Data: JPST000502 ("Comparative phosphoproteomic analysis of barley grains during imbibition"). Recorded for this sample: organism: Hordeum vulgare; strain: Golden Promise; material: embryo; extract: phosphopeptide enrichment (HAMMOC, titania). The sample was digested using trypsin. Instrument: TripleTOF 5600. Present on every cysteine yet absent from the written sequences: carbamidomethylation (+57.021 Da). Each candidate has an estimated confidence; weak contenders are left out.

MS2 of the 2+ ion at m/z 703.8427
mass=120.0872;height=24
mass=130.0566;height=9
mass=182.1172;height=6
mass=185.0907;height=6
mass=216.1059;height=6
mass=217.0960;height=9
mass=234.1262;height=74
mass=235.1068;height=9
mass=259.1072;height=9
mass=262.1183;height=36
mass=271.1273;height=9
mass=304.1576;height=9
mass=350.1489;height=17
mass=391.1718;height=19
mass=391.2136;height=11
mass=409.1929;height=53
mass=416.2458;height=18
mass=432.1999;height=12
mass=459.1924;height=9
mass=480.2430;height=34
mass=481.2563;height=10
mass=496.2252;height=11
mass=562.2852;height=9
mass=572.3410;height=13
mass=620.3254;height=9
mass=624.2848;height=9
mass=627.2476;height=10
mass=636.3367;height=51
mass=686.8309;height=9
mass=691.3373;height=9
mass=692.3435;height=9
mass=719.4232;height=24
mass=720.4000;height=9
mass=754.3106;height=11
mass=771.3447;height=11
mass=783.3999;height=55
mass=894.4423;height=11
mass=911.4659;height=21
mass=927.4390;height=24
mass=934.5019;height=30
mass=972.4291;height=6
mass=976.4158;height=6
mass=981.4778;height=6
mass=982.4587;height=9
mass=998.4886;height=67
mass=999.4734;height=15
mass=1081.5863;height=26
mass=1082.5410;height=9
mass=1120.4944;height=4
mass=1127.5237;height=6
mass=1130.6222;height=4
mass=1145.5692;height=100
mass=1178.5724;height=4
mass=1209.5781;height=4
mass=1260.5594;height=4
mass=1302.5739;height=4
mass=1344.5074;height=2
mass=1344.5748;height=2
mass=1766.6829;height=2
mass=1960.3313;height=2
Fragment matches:
- internal FS-H2O, 217.0960
- a2, 234.1262
- internal FS, 235.1068
- b2, 262.1183
- b3-H2O, 391.1718
- b3, 409.1929
- y4, 480.2430
- b4, 496.2252
- y5-NH3, 562.2852
- y6-CH4SO, 572.3410
- b5, 624.2848
- y6, 636.3367
- b6-NH3, 754.3106
- b6, 771.3447
- y7, 783.3999
- y8-NH3, 894.4423
- y8, 911.4659
- b8, 927.4390
- y9-CH4SO, 934.5019
- y9-NH3, 981.4778
- y9, 998.4886
- y10, 1145.5692
- b11, 1260.5594
Candidates:
* NFFSQFGVSM[Oxidation]VK, 0.99
Mass error: +0.6 ppm | Bond coverage: 7 of 11 | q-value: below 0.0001 | Observed mass: 1405.671 Da | Order taken from the database: N1-F2, G7-V8, S9-V11